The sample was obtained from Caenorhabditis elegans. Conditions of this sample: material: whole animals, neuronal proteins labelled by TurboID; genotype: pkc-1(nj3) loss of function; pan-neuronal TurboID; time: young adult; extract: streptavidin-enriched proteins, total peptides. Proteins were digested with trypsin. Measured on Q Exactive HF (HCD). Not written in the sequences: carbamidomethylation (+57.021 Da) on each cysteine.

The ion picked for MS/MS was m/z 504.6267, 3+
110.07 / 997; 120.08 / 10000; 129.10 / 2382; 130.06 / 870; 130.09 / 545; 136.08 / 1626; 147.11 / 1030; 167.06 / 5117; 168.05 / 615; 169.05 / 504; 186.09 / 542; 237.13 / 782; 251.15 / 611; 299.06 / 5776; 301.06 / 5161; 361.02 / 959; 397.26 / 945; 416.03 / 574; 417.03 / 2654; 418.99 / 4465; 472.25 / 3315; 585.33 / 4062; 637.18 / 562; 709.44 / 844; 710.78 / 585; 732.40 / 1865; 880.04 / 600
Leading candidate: RSLDLFANVVHIK
ID confidence: 99%
Intensity explained: 48%
Protein's organism: Caenorhabditis elegans
Observed mass: 1510.858 Da
Fragment assignments: imm H 110.07, imm F 120.08, y1-H2O 129.10, y1-NH3 130.09, y1 147.11, internal AN 186.09, internal VH 237.13, internal HI 251.15, y3 397.26, b4 472.25, b5 585.33, y6 709.44, b6 732.40